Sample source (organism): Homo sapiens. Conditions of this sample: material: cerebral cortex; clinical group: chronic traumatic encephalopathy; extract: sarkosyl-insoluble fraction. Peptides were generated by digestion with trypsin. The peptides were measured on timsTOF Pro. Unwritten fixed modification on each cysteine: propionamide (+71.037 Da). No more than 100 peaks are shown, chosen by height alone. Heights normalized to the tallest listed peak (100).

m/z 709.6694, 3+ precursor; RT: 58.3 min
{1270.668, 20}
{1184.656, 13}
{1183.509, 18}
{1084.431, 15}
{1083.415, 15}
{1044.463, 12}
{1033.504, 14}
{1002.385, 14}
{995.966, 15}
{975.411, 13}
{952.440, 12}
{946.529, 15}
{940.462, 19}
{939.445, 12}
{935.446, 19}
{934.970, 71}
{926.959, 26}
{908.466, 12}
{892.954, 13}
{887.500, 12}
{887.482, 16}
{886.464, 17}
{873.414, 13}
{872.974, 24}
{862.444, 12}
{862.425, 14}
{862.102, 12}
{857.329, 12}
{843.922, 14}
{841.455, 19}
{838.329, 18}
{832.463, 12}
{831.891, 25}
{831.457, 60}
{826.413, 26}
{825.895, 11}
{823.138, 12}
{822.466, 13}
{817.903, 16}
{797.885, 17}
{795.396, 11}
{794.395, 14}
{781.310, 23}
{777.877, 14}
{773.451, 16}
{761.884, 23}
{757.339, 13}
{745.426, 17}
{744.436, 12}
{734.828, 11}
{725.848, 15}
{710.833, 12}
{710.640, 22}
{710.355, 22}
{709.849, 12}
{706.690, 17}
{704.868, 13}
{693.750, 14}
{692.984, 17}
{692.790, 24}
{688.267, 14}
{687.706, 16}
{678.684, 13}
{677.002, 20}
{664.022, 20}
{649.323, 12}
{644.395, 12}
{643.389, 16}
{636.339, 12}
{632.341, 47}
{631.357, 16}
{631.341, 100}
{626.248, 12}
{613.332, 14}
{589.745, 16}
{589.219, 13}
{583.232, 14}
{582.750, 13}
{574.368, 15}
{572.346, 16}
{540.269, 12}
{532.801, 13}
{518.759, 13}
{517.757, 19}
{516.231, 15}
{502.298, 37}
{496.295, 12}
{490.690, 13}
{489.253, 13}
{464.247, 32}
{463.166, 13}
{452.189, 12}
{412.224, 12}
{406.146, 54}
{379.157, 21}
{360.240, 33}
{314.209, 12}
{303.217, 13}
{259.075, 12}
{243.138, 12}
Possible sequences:
1) [Glu->pyro-Glu]-EM[Oxidation]FAQDHPEVNSLEEVVR, 90%
PTMs: cyclisation to pyroglutamate on the N-terminus and oxidation on M2; Formula: C91H139N25O32S; Monoisotopic mass: 2125.9739 Da; Mass error: +5.9 ppm; Intensity explained: 32%; Bonds covered: 10 of 17; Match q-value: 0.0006; Measured neutral mass: 2125.986 Da; Residues the ladder does not order: E1-M2, D6-H7, P8-E9, V10-N11, E15-R18
Matched peaks:
y4-NH3 2+: 243.138
b2: 259.075
b3: 406.146
int. AQDH: 452.189
y8-H2O 2+: 464.247
y4: 502.298
b10-H2O 2+: 582.750
b10-NH3 2+: 583.232
y5-H2O: 613.332
y5: 631.341
y5 isotope: 632.341
y6: 744.436
y13 2+: 761.884
y14 2+: 825.895
y7: 831.457
y7 isotope: 832.463
b7: 857.329
y16 2+: 934.970
b9: 1083.415
y11: 1270.668